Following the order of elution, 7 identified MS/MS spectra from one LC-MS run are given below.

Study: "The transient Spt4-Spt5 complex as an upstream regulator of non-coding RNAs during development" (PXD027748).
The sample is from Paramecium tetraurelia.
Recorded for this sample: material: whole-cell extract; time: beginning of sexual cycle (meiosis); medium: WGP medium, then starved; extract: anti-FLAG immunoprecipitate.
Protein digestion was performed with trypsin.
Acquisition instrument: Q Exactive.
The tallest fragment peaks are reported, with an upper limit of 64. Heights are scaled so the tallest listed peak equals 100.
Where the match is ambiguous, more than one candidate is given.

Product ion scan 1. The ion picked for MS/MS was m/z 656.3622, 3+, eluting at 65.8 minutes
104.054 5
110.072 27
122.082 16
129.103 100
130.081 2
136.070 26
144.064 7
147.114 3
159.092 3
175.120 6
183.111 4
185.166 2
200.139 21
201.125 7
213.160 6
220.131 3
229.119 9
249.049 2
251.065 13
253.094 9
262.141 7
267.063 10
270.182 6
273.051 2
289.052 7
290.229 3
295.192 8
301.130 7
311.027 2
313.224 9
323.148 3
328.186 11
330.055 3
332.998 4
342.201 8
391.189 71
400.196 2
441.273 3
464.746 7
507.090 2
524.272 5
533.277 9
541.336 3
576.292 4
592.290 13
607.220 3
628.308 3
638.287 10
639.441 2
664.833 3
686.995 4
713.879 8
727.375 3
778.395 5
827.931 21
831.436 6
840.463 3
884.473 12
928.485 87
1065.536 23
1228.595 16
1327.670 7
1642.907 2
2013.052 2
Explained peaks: imm(H) at 110.072, y1 at 175.120, b2-NH3 at 183.111, b2 at 200.139, b3 at 313.224, int(VEV) at 328.186, int(IVE) at 342.201, int(VYH) at 400.196, int(IVEV) at 441.273, y8++ at 464.746, y9-H2O++ at 524.272, y9++ at 533.277, b5 at 541.336, y12++ at 713.879, y6-NH3 at 727.375, y13++ at 778.395, y14++ at 827.931, y7 at 831.436, y15++ at 884.473, y8 at 928.485, y9 at 1065.536, y10 at 1228.595, y11 at 1327.670
Peptide: AKIVEVVYHPSNNELVR
Estimated probability: 99%
Bonds covered: 10 of 16 | Precursor neutral mass: 1966.065 Da

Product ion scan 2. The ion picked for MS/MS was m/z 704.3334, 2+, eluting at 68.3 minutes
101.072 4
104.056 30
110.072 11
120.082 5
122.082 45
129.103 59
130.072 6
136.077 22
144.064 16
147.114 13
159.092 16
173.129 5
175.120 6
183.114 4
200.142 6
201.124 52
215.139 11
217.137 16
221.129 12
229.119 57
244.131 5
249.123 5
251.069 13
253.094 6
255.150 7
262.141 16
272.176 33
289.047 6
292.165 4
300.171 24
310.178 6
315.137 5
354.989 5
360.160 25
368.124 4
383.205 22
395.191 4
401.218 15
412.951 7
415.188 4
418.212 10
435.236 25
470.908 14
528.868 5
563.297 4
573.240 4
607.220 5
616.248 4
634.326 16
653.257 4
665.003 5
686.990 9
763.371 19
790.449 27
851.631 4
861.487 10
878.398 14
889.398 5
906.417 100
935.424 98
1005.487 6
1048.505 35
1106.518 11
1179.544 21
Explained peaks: imm(Q) at 101.072, imm(Y) at 136.077, y1 at 175.120, a2 at 201.124, b2 at 229.119, b3 at 360.160, y3-NH3 at 418.212, y3 at 435.236, y4 at 563.297, y5 at 634.326, y6 at 763.371, y7 at 878.398, y8 at 935.424, y9 at 1048.505, y10 at 1179.544
Peptide: DIMIGDEAQPYR
Estimated probability: 99%
Bonds covered: 9 of 11 | Precursor neutral mass: 1406.652 Da

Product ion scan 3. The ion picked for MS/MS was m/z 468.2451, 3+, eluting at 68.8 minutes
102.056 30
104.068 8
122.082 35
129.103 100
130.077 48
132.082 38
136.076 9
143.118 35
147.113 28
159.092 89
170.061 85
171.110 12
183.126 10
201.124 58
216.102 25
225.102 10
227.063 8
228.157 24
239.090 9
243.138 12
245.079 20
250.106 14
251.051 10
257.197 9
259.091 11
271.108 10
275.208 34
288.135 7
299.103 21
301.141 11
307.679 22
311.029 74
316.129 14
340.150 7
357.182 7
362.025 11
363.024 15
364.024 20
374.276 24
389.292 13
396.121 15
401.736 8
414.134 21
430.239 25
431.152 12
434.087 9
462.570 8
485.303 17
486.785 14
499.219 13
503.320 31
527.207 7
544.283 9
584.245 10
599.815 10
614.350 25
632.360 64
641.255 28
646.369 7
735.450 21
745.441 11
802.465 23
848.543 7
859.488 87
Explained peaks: imm(E) at 102.056, y1-H2O at 129.103, y1 at 147.113, imm(W) at 159.092, y2-H2O at 257.197, y2 at 275.208, a2 at 288.135, y5-H2O++ at 307.679, b2 at 316.129, y3 at 374.276, y7++ at 401.736, b3 at 431.152, p-NH3+++ at 462.570, y4-H2O at 485.303, y9++ at 486.785, y4 at 503.320, y11-H2O++ at 599.815, y5-H2O at 614.350, y5 at 632.360, y6 at 745.441, y7 at 802.465, y8 at 859.488
Peptide: WEDIGGLEEVKK
Estimated probability: 99%
Bonds covered: 10 of 11 | Precursor neutral mass: 1401.713 Da

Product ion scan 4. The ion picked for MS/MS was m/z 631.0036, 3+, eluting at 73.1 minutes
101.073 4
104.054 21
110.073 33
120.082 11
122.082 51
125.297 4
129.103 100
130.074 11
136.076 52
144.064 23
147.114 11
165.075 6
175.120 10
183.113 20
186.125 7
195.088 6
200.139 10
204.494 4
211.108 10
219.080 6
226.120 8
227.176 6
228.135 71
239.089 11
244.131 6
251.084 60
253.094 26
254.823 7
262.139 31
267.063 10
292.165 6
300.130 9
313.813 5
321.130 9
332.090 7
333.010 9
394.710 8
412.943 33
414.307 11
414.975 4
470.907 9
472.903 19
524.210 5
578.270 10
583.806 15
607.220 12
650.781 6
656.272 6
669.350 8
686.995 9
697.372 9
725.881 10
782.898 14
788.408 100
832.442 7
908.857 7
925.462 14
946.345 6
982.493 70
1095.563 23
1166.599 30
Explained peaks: imm(M) at 104.054, imm(H) at 110.073, y1 at 175.120, int(GH) at 195.088, a2 at 200.139, b2-NH3 at 211.108, int(MS) at 219.080, b2 at 228.135, int(NGGA) at 300.130, y8++ at 394.710, y6 at 578.270, y12++ at 583.806, y15++ at 697.372, y16++ at 725.881, y17++ at 782.898, y8 at 788.408, y18++ at 832.442, y9 at 925.462, y10 at 982.493, y11 at 1095.563, y12 at 1166.599
Peptide: INVNGGAVALGHPIGMSGAR
Estimated probability: 99%
Bonds covered: 11 of 19 | Precursor neutral mass: 1889.989 Da

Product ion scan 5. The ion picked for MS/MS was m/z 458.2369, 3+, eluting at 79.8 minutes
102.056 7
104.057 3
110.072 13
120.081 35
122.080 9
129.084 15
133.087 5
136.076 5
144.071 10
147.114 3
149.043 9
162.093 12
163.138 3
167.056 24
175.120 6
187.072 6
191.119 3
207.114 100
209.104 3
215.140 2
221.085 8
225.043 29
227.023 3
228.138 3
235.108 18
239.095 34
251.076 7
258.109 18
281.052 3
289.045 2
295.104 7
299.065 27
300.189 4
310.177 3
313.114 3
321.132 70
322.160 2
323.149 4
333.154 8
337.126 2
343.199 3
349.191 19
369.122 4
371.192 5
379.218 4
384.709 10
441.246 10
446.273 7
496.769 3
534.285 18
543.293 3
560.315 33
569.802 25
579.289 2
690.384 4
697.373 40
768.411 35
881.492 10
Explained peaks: imm(E) at 102.056, imm(H) at 110.072, imm(F) at 120.081, y1 at 175.120, int(GE) at 187.072, a2 at 207.114, int(AH) at 209.104, b2 at 235.108, int(AGE) at 258.109, int(AHN) at 323.149, y6++ at 349.191, int(AGEL) at 371.192, y7++ at 384.709, y4 at 446.273, y9-H2O++ at 496.769, y10++ at 534.285, y5-NH3 at 543.293, y5 at 560.315, y11++ at 569.802, y6 at 697.373, y7 at 768.411, y8 at 881.492
Peptide: SFAGELAHNLSAR
Estimated probability: 99%
Bonds covered: 8 of 12 | Precursor neutral mass: 1371.689 Da

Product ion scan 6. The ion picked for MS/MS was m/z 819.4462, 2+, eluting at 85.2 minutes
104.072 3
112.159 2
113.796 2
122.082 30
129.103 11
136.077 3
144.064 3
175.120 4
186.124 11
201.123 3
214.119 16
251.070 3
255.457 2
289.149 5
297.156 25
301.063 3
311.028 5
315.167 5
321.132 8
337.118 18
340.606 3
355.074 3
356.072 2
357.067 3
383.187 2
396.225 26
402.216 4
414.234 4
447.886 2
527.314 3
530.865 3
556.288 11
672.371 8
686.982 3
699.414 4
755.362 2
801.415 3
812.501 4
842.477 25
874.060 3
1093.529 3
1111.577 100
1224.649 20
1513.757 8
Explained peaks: y1 at 175.120, a2 at 186.124, int(VT) at 201.123, b2 at 214.119, b3-H2O at 297.156, b3 at 315.167, b4-H2O at 396.225, b4 at 414.234, b5 at 527.314, y11++ at 556.288, y6 at 672.371, y8 at 842.477, y11 at 1111.577, y12 at 1224.649
Peptide: NVTVLPGDGIGPEITR
Estimated probability: 90%
Bonds covered: 7 of 15 | Precursor neutral mass: 1636.878 Da

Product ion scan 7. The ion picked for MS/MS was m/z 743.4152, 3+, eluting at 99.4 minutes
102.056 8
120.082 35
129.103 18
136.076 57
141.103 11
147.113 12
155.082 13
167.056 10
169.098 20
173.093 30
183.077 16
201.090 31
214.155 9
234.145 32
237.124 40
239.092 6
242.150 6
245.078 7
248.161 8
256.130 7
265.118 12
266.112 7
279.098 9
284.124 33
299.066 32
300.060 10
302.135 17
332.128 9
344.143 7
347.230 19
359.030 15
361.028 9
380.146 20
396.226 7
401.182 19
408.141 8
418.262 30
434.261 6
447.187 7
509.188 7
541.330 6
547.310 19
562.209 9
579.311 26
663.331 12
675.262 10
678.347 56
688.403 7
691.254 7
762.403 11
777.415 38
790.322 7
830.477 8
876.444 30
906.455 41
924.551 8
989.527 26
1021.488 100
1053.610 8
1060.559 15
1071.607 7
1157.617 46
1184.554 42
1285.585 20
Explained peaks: imm(E) at 102.056, imm(F) at 120.082, y1-H2O at 129.103, y1 at 147.113, a2 at 214.155, b2 at 242.150, y2 at 248.161, y3 at 347.230, int(PAIN) at 396.226, y4 at 434.261, y11++ at 579.311, y6 at 663.331, y7 at 762.403, y8 at 876.444, b9 at 924.551, y9 at 989.527, b10-H2O at 1053.610, y10 at 1060.559, y11 at 1157.617
Peptide: QIAAKGELLFPAINVNDSVTK
Estimated probability: 99%
Bonds covered: 12 of 20 | Precursor neutral mass: 2227.224 Da
Probably mixed in: EATYDEVMEALSK/2 at m/z 743.34, with y2 at 234.145, b3 at 302.135, y5 at 547.310, y6 at 678.347, y7 at 777.415, y8 at 906.455, y9 at 1021.488, y10 at 1184.554